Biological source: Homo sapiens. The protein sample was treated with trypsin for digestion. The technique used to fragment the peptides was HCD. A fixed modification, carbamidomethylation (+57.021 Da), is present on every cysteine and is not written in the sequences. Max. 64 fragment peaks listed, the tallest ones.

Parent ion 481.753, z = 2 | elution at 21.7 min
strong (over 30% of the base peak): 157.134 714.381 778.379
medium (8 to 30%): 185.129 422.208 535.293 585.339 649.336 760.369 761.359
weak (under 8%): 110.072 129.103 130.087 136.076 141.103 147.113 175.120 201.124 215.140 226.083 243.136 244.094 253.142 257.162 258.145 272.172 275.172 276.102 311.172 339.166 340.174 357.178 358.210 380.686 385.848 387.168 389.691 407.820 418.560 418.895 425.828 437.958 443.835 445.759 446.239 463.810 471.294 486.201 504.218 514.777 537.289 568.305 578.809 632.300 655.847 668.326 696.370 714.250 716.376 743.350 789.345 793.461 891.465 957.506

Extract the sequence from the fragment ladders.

Precursor m/z = 481.753, charge = 2+, neutral mass = 961.491 Da.

The y ladder begins at 19.018 (water plus a proton) and is read from the C-terminus:
y1 147.113: +128.095 = K
y2 275.172: +128.059 = Q
y3 422.208: +147.036 = M(+15.99)
y4 535.293: +113.085 = L/I
y5 649.336: +114.043 = N
y6 778.379: +129.043 = E
y7 891.465: +113.086 = L/I
From the final y ion to the whole peptide (MH+): 71.03 = A

The peptide in the match is AIENLM[Oxidation]QK, at 961.490 Da by calculation. The masses do not tell L from I, so that choice is not read from the ladders.

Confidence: secure
Annotated peaks: y1-18 (129.103), y1-17 (130.087), y1 (147.113), a2 (157.134), b2 (185.129), int. IE-28 (215.140), int. EN-18 (226.083), int. IE (243.136), int. EN (244.094), y2-18 (257.162), y2-17 (258.145), y2 (275.172), int. M[Oxidation]Q (276.102), int. IEN-18 (339.166), int. IEN (357.178), y3-64 (358.210), y6-18(2+) (380.686), y6(2+) (389.691), y3 (422.208), y7(2+) (446.239), y4-64 (471.294), int. ENLM[Oxidation] (504.218), y4 (535.293), y5-64 (585.339), y5 (649.336), y6-64 (714.381), y6-18 (760.369), y6-17 (761.359), y6 (778.379), y7 (891.465)